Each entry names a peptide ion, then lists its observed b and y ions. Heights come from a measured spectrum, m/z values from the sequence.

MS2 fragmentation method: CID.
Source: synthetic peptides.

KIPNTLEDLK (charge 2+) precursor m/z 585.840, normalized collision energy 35
242.186	9	b2
260.197	18	y2
375.224	3	y3
456.245	3	b8(2+)
465.251	17	y8(2+)
521.793	14	y9(2+)
554.330	2	b5
718.398	2	y6
796.456	2	b7
911.483	43	b8
929.494	100	y8
1024.567	3	b9
1042.578	9	y9

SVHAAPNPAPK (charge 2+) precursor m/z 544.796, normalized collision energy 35
244.166	14	y2
324.167	13	b3
387.698	3	b8(2+)
395.204	14	b4
412.255	4	y4
423.217	1	b9(2+)
451.746	100	y9(2+)
466.241	20	b5
501.280	1	y10(2+)
526.298	3	y5
623.351	27	y6
677.337	4	b7
694.388	25	y7
765.425	30	y8
845.426	26	b9
902.484	3	y9

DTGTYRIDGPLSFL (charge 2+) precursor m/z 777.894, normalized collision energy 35
279.170	24	y2
366.202	13	y3
375.151	2	b4
538.214	5	b5
538.754	3	b10(2+)
576.339	31	y5
590.822	5	y10(2+)
595.296	15	b11(2+)
633.361	60	y6
638.812	52	b12(2+)
641.346	8	y11(2+)
669.856	16	y12(2+)
694.315	87	b6
712.346	100	b13(2+)
720.380	13	y13(2+)
748.388	35	y7
807.400	44	b7
861.472	13	y8
922.427	77	b8
979.448	34	b9
1017.573	15	y9
1076.501	3	b10
1180.636	11	y10
1189.585	79	b11
1276.617	60	b12
1338.705	3	y12
1423.685	2	b13

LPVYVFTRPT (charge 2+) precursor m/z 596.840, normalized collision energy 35
211.144	6	b2
217.118	8	y2
310.213	10	b3
311.171	1	y5(2+)
360.706	11	y6(2+)
373.219	7	y3
473.276	11	b4
474.267	17	y4
488.784	100	b8(2+)
491.771	3	y8(2+)
537.311	7	b9(2+)
540.298	34	y9(2+)
572.344	16	b5
621.336	47	y5
719.413	5	b6
720.404	40	y6
820.460	2	b7
883.467	60	y7
976.561	22	b8
982.536	22	y8
1079.588	3	y9

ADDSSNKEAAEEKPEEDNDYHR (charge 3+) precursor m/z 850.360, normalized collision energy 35
295.638	1	y4(2+)
302.098	1	b3
312.178	2	y2
359.654	1	b7(2+)
389.130	1	b4
475.241	24	y3
476.162	6	b5
495.212	2	b10(2+)
539.215	1	y8(2+)
559.733	2	b11(2+)
587.742	32	y9(2+)
590.205	4	b6
624.255	1	b12(2+)
651.789	6	y10(2+)
688.302	4	b13(2+)
704.311	21	y5
716.310	21	y11(2+)
718.300	3	b7
736.829	4	b14(2+)
780.832	7	y12(2+)
801.350	7	b15(2+)
816.350	10	y13(2+)
819.338	22	y6
865.871	2	b16(2+)
916.390	18	y15(2+)
918.380	6	b9
923.385	15	b17(2+)
948.381	12	y7
980.438	14	y16(2+)
989.417	10	b10
1037.920	35	b19(2+)
1077.423	7	y8
1080.975	8	y18(2+)
1118.460	18	b11
1119.451	7	b20(2+)
1124.491	8	y19(2+)
1174.476	100	y9
1182.005	4	y20(2+)
1187.981	15	b21(2+)
1247.502	24	b12
1302.571	3	y10
1375.597	10	b13

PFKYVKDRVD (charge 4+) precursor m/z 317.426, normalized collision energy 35
134.045	11	y1
187.115	4	b3(2+)
233.113	1	y2
244.473	1	y6(3+)
245.128	5	b2
252.624	1	y4(2+)
255.155	8	b6(3+)
268.647	3	b4(2+)
293.497	9	b7(3+)
298.828	20	y7(3+)
341.526	2	y8(3+)
345.531	28	b8(3+)
366.206	22	y6(2+)
373.223	6	b3
378.554	20	b9(3+)
382.229	4	b6(2+)
389.214	5	y3
390.549	100	y9(3+)
439.742	1	b7(2+)
447.738	16	y7(2+)
504.241	8	y4
511.785	5	y8(2+)
517.793	5	b8(2+)
536.287	2	b4

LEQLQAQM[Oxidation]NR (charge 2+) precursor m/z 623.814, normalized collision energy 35
243.134	9	b2
289.162	13	y2
371.193	37	b3
382.179	3	y6(2+)
436.197	38	y3
438.721	3	y7(2+)
484.277	31	b4
502.751	55	y8(2+)
564.256	58	y4
567.272	7	y9(2+)
612.335	42	b5
635.293	100	y5
683.372	33	b6
763.352	81	y6
811.431	16	b7
876.436	46	y7
958.466	13	b8
1004.494	18	y8
1072.509	8	b9

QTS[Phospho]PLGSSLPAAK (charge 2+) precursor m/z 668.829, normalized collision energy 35
218.150	6	y2
230.114	3	b2
289.187	3	y3
293.682	2	y6(2+)
337.198	1	y7(2+)
386.240	100	y4
397.112	12	b3
422.250	1	y9(2+)
470.777	21	y10(2+)
494.165	1	b4
499.324	16	y5
586.356	33	y6
604.800	18	y12(2+)
607.249	6	b5
673.388	4	y7
730.409	66	y8
838.334	1	b8
843.493	2	y9
940.546	30	y10
951.418	6	b9
1048.471	2	b10
1107.545	5	y11
1119.508	1	b11
1190.545	4	b12
1208.592	2	y12

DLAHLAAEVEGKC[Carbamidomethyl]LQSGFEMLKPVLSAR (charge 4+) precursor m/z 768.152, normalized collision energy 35
229.118	2	b2
246.156	1	y2
321.700	3	y6(2+)
333.188	2	y3
385.748	4	y7(2+)
411.211	2	b8(2+)
437.214	13	b4
446.272	3	y4
460.745	2	b9(2+)
478.931	2	y13(3+)
507.810	7	y9(2+)
525.267	2	b10(2+)
545.341	2	y5
545.943	2	b15(3+)
550.298	17	b5
572.331	3	y10(2+)
574.954	1	b16(3+)
593.961	3	b17(3+)
612.655	6	y16(3+)
617.825	2	b12(2+)
621.336	15	b6
642.393	98	y6
642.984	43	b18(3+)
645.866	4	y11(2+)
655.353	10	y17(3+)
674.376	51	y12(2+)
692.373	14	b7
697.840	4	b13(2+)
717.892	34	y13(2+)
729.678	2	b20(3+)
750.398	36	y20(3+)
754.382	17	b14(2+)
781.922	11	y14(2+)
793.412	13	y21(3+)
810.071	2	b22(3+)
817.091	31	y22(3+)
818.412	11	b15(2+)
821.415	22	b8
838.464	21	y15(2+)
840.770	71	y23(3+)
842.422	15	b23(3+)
861.928	5	b16(2+)
875.445	3	b24(3+)
878.464	100	y24(3+)
883.572	13	y8
890.438	8	b17(2+)
913.140	2	b25(3+)
918.479	54	y16(2+)
920.484	17	b9
924.151	44	y25(3+)
942.151	5	b26(3+)
947.830	40	y26(3+)
963.973	6	b18(2+)
982.526	5	y17(2+)
985.525	1	y27(3+)
1011.037	18	y18(2+)
1014.613	7	y9
1028.494	24	b19(2+)
1049.526	21	b10
1075.558	7	y19(2+)
1094.014	16	b20(2+)
1106.548	7	b11
1125.093	3	y20(2+)
1143.655	5	y10
1150.556	12	b21(2+)
1214.604	1	b22(2+)
1225.133	1	y22(2+)
1234.643	4	b12
1260.651	3	y23(2+)
1347.745	1	y12